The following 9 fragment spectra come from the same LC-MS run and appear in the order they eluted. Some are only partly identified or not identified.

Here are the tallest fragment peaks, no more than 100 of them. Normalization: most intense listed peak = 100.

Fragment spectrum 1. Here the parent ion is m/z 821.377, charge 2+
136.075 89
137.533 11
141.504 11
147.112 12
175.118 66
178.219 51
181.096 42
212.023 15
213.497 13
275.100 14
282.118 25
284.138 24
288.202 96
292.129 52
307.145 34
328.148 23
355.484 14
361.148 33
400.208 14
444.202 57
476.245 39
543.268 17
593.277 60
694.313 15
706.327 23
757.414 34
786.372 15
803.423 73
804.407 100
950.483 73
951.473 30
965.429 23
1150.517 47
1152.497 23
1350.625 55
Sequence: YQSLGQC[Carbamidomethyl]VYVHC[Carbamidomethyl]K
Assignment confidence: very strong, 99%
PTMs: carbamidomethylation on C7 and carbamidomethylation on C12; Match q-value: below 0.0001
Labelled peaks: 147.112: y1 | 307.145: y2 | 444.202: y3 | 543.268: y4 | 706.327: y5 | 965.429: y7 | 1150.517: y9 | 1350.625: y11 | 292.129: b2 | 275.100: b2-17 | 361.148: b3-18 | 136.075: imm(Y)

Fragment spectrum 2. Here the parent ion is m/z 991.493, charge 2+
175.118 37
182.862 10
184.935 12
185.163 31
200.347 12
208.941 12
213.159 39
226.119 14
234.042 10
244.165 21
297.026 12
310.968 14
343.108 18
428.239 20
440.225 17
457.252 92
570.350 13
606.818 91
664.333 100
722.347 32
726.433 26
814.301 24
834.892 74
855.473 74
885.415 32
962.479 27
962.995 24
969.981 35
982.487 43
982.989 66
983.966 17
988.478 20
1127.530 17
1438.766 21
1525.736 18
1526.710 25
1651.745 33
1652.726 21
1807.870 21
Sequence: LVTPEDDELDELRPGQR
Assignment confidence: very strong, 99%
PTMs: none; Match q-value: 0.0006
Labelled peaks: 175.118: y1 | 457.252: y4 | 726.433: y6 | 855.473: y7 | 606.818: y10^2 | 664.333: y11^2 | 834.892: y14^2 | 885.415: y15^2 | 213.159: b2 | 1525.736: b13 | 1807.870: b16 | 440.225: y4-17 | 1651.745: y14-17 | 185.163: a2 | 982.487: p-18^2 | 982.989: p-17^2

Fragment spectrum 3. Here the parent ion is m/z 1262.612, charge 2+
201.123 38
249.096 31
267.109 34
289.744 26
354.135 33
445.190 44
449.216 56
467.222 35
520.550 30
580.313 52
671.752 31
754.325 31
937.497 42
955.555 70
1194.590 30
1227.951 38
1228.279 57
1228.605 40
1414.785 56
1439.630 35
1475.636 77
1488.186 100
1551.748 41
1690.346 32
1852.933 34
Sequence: TVEDIYC[Carbamidomethyl]DNPPHQPVAIELWK
Assignment confidence: weak, 60%
Labelled peaks: 955.555: y8 | 1414.785: y12 | 201.123: b2 | 445.190: b4

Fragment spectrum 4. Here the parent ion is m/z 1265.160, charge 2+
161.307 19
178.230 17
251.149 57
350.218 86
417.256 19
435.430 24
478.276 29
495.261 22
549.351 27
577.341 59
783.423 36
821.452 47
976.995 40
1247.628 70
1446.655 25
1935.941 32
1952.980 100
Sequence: LHVVGAPGGQSLSLSLDDLHNFPR
Assignment confidence: weak, 60%
Labelled peaks: 783.423: y6 | 1952.980: y18 | 976.995: y18^2 | 251.149: b2 | 350.218: b3 | 577.341: b6 | 1935.941: y18-17 | 549.351: a6

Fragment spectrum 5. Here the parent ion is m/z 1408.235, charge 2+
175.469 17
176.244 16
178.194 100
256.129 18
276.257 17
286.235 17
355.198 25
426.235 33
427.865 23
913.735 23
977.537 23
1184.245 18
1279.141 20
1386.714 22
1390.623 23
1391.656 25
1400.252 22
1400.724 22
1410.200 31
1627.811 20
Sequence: [Acetyl]-AAAVAAPLAAGGEEAAATTSVPGSPGLPGRR
Assignment confidence: weak, 60%
Labelled peaks: 256.129: b3 | 355.198: b4 | 426.235: b5

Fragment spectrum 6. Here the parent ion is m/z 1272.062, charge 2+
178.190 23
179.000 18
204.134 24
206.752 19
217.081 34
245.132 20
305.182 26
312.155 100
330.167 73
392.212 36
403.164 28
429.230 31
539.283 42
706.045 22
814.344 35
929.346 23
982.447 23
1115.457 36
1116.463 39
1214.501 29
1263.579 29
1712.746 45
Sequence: DTLVWDTPYHTVWDC[Carbamidomethyl]DFSTGK
Assignment confidence: very strong, 99%
PTMs: carbamidomethylation on C15; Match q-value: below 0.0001
Labelled peaks: 204.134: y2 | 305.182: y3 | 392.212: y4 | 539.283: y5 | 814.344: y7 | 1115.457: y9 | 1214.501: y10 | 1712.746: y14 | 217.081: b2 | 330.167: b3 | 429.230: b4 | 312.155: b3-18 | 403.164: WDT internal | 1116.463: y9 iso1

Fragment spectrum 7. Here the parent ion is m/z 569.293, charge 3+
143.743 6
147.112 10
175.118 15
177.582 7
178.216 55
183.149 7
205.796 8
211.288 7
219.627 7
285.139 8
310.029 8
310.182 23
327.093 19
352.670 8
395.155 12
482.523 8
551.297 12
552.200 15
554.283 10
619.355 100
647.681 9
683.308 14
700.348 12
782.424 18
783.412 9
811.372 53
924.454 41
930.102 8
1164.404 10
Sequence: [Gln->pyro-Glu]-QLSSHFQIYPFSLR
Assignment confidence: strong, 90%
PTMs: cyclisation to pyroglutamate on the N-terminus; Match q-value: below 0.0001
Labelled peaks: 175.118: y1 | 619.355: y5 | 310.182: y5^2 | 782.424: y6 | 683.308: b6 | 811.372: b7 | 924.454: b8

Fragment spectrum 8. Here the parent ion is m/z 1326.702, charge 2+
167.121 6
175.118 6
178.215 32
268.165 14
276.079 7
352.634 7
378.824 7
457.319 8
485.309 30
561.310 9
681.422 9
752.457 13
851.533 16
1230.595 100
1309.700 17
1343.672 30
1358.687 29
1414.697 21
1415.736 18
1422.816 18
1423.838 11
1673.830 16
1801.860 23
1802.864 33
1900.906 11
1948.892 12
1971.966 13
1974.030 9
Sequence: KSVGLPVAVQC[Carbamidomethyl]VALPWQEELC[Carbamidomethyl]LR
Assignment confidence: strong, 90%
PTMs: carbamidomethylation on C11 and carbamidomethylation on C21; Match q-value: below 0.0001
Labelled peaks: 175.118: y1 | 561.310: y4 | 1230.595: y9 | 1343.672: y10 | 1414.697: y11 | 1673.830: y13 | 1801.860: y14 | 1900.906: y15 | 1971.966: y16 | 485.309: b5 | 681.422: b7 | 752.457: b8 | 851.533: b9 | 1309.700: b13 | 1422.816: b14 | 268.165: GLP internal | 1802.864: y14 iso1

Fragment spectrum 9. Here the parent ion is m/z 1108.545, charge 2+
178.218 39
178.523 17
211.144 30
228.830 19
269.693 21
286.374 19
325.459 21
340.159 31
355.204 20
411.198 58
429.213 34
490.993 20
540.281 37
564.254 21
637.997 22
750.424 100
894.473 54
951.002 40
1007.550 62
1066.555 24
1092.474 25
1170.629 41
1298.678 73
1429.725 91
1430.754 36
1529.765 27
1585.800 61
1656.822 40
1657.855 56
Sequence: SAAAGAMAGVMGAYLGSPIYMVK
Assignment confidence: strong, 90%
PTMs: none; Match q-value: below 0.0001
Labelled peaks: 540.281: y4 | 750.424: y6 | 894.473: y8 | 1007.550: y9 | 1170.629: y10 | 1298.678: y12 | 1429.725: y13 | 1585.800: y15 | 1656.822: y16 | 429.213: b6 | 340.159: b5-18 | 411.198: b6-18 | 211.144: PI internal

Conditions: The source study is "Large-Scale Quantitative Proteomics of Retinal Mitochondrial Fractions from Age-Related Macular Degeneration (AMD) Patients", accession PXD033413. This sample is of Homo sapiens origin. Digested with trypsin. The measurements were made on Orbitrap Fusion Lumos.